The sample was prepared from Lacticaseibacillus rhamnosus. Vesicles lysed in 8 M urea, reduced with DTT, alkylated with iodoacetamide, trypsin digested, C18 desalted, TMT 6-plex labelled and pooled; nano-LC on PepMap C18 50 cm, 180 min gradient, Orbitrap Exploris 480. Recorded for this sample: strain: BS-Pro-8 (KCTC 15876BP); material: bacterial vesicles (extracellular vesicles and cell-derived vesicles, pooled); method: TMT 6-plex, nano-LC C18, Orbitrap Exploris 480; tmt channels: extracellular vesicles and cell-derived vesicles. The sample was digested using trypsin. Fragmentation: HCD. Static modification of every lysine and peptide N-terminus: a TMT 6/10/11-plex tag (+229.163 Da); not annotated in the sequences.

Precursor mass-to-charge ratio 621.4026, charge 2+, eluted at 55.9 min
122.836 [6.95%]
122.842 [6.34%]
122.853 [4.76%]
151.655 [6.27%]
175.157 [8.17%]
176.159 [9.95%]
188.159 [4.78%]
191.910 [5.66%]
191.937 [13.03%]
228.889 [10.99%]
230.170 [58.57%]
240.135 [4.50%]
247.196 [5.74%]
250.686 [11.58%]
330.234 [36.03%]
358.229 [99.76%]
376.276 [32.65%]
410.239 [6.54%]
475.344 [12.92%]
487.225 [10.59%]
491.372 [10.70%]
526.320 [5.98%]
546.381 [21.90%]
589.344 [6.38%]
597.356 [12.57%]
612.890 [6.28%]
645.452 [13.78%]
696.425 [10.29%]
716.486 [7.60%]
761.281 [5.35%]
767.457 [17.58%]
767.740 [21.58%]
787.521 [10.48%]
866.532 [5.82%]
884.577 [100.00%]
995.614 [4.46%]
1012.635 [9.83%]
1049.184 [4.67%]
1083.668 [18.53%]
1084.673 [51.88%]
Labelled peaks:
mz,ion
230.17,intact tag
240.14,int PAA
330.23,a(1)
358.23,b(1)
376.28,y(1)
410.24,int PAAVA
475.34,y(2)
526.32,b(3)
546.38,y(3)
597.36,b(4)
612.89,p-NH3 2+
645.45,y(4)
696.43,b(5)
716.49,y(5)
767.46,b(6)
787.52,y(6)
866.53,b(7)
884.58,y(7)
Top candidate: QPAAVAVK
Match confidence: 99%
Formula: C51[13C]8H102N12[15N]2O14
Matched intensity: 66%
Precursor neutral mass: 1240.791 Da